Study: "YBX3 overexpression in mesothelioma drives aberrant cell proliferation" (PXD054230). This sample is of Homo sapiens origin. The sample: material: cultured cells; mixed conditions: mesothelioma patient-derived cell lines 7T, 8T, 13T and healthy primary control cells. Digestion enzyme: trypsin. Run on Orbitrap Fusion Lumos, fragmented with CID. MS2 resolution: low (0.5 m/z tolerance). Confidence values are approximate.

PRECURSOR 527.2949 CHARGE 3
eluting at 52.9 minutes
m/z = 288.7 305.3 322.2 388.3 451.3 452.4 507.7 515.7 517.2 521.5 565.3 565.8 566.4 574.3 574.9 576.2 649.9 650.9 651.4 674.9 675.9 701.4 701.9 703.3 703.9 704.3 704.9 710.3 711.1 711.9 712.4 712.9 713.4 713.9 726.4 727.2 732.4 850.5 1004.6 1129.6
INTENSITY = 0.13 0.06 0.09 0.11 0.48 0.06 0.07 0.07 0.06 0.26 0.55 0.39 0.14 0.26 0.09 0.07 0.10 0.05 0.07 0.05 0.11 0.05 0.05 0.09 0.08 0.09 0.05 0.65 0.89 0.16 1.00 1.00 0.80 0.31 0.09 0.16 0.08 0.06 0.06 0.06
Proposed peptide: [TMTpro]-RDFGSFDK[TMTpro]
Match probability: 0.98
Modifications: a TMTpro tag on the N-terminus and a TMTpro tag on K8
Intensity explained: 20%
Bond coverage: 3 of 7
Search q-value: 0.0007
Protein's organism: Homo sapiens
Measured neutral mass: 1578.863 Da
Order not fixed by the main ion series: R1-D2, F3-F6
Assignments:
  451.3 y1
  1004.6 y6
  576.2 b2
  288.7 b2²⁺
  507.7 b6²⁺
  1129.6 b7
  565.3 b7²⁺
  850.5 b5-NH3
  521.5 parent-H2O³⁺
  452.4 y1+i